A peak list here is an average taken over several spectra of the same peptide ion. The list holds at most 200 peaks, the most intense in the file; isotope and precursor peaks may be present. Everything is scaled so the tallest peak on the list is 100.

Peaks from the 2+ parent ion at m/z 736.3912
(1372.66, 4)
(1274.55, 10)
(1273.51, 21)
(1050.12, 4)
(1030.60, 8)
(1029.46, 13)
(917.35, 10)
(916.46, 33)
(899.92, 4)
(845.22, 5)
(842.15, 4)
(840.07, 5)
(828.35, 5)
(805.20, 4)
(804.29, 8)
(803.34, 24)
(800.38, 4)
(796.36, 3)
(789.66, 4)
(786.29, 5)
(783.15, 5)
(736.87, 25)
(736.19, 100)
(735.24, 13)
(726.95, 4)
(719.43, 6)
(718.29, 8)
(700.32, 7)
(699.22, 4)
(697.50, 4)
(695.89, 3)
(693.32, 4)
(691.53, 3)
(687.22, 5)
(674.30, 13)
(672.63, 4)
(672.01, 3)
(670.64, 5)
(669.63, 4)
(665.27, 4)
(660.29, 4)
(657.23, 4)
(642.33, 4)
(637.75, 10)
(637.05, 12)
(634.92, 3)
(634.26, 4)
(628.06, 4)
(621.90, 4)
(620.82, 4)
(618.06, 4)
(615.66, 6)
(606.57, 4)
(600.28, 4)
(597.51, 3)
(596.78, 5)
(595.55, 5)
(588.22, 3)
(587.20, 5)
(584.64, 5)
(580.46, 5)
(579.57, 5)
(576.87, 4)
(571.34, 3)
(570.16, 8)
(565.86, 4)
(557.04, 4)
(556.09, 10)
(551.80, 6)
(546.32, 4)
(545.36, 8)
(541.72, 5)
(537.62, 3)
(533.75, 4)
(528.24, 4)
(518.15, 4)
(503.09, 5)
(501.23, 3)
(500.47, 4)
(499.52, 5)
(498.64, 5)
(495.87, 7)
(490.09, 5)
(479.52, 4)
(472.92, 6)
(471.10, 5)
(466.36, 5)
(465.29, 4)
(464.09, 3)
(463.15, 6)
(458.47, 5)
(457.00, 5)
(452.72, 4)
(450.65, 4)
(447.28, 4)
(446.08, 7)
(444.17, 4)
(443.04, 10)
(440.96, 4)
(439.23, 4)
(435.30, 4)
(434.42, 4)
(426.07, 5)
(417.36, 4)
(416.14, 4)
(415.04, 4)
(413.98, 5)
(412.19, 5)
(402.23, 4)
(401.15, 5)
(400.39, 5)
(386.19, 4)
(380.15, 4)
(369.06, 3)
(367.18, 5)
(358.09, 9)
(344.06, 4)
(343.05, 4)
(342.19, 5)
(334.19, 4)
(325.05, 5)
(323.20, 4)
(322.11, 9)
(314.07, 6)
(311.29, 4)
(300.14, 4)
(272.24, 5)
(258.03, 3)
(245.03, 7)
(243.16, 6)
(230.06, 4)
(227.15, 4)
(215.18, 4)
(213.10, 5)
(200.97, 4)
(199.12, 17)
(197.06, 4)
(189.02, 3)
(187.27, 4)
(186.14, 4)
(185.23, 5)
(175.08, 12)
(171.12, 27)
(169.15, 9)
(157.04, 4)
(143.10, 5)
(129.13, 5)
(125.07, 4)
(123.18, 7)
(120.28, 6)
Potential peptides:
- VVDELLEEQGGKR, 0.99
Formula: C62H106N18O23; Calculated monoisotopic mass: 1470.7678 Da; Matched intensity: 25%
Labelled peaks:
* 175.08 = y1+
* 545.36 = y5+
* 674.30 = y6+
* 803.34 = y7+
* 916.46 = y8+
* 1029.46 = y9+
* 1273.51 = y11+
* 1372.66 = y12+
* 199.12 = b2+
* 314.07 = b3+
* 556.09 = b5+
* 157.04 = y1-H2O+
* 342.19 = y3-H2O+
* 786.29 = y7-NH3+
* 171.12 = a2+
* 546.32 = y5+ 13C
* 557.04 = b5+ 13C
* 804.29 = y7+ 13C
* 917.35 = y8+ 13C
* 1030.60 = y9+ 13C
* 1274.55 = y11+ 13C

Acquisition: The origin of the sample is Zea mays. How were the ions fragmented? By HCD. The fragment scans are low resolution (about ±0.5 m/z).